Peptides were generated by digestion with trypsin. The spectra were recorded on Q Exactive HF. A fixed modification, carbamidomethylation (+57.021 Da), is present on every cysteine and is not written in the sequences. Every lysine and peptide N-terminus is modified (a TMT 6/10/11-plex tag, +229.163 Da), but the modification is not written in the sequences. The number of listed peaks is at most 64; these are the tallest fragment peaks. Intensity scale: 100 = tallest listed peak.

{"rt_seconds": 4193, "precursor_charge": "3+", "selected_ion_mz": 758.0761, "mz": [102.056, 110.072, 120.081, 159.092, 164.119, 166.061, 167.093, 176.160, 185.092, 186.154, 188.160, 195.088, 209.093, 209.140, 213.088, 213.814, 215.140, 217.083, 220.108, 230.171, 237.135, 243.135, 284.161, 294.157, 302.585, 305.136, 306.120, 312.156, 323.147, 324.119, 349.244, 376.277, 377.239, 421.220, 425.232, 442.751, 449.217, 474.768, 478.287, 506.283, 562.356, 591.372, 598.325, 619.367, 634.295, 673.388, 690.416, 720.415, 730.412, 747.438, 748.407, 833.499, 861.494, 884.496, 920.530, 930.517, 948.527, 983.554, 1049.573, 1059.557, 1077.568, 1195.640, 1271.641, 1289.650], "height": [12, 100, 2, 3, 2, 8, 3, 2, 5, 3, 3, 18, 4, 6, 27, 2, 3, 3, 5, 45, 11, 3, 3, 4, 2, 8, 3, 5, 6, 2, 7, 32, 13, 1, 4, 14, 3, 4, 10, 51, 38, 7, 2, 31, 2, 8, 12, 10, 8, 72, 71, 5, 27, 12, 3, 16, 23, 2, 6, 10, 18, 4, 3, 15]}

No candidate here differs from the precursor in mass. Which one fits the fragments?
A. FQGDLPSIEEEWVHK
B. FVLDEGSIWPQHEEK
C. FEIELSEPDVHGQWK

C
Compare the matched b and y ions: 2 for A, 2 for B and 16 for C.

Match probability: 0.99
Ions assigned: 376.28 [y1], 562.36 [y2], 690.42 [y3], 747.44 [y4], 884.50 [y5], 442.75 [y5^2], 1195.64 [y8], 598.33 [y8^2], 377.24 [b1], 506.28 [b2], 619.37 [b3], 748.41 [b4], 861.49 [b5], 948.53 [b6], 1077.57 [b7], 1289.65 [b9], 673.39 [y3-NH3], 930.52 [b6-H2O], 1059.56 [b7-H2O], 1271.64 [b9-H2O], 349.24 [a1], 478.29 [a2], 591.37 [a3], 720.42 [a4], 833.50 [a5], 920.53 [a6], 1049.57 [a7], 167.09 [internal-HG-CO], 185.09 [internal-PD-CO], 195.09 [internal-HG], 209.14 [internal-VH-CO], 213.09 [internal-PD], 215.14 [internal-EI-CO], 217.08 [internal-SE], 237.14 [internal-VH], 243.14 [internal-EI], 294.16 [internal-VHG], 312.16 [internal-PDV], 323.15 [internal-HGQ], 449.22 [internal-PDVH], 634.30 [internal-PDVHGQ], 102.06 [imm(E)], 110.07 [imm(H)], 120.08 [imm(F)], 159.09 [imm(W)], 230.17 [intact tag]